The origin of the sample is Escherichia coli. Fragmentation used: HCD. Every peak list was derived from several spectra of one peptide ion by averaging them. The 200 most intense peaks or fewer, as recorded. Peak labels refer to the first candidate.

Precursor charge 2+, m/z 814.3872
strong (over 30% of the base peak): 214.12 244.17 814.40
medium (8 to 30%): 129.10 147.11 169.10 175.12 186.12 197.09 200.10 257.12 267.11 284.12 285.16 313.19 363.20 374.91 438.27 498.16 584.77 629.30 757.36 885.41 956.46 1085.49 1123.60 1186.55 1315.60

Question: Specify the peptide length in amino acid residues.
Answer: A total of 14 residues.

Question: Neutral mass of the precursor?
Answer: A neutral mass of 1626.760 Da follows from (m/z − 1.00728) × 2.

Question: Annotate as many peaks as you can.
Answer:
mz,ion
175.12,y1 +R
363.20,y3 +ST
629.30,y5 +HE
757.36,y6 +Q
885.41,y7 +Q
956.46,y8 +A
1085.49,y9 +E
1186.55,y10 +T
1315.60,y11 +E
214.12,b2 +VN
313.19,b3 +V
584.77,y10-H2O(2+)
197.09,b2-NH3
186.12,a2
200.10,internal AQ
257.12,internal QQ
267.11,internal HE

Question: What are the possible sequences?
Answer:
1. VNVETEAQQHESTR: very strong, 99%

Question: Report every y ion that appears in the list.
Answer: y1, y3, y5, y6, y7, y8, y9, y10 and y11.

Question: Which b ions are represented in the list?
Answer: b2 and b3.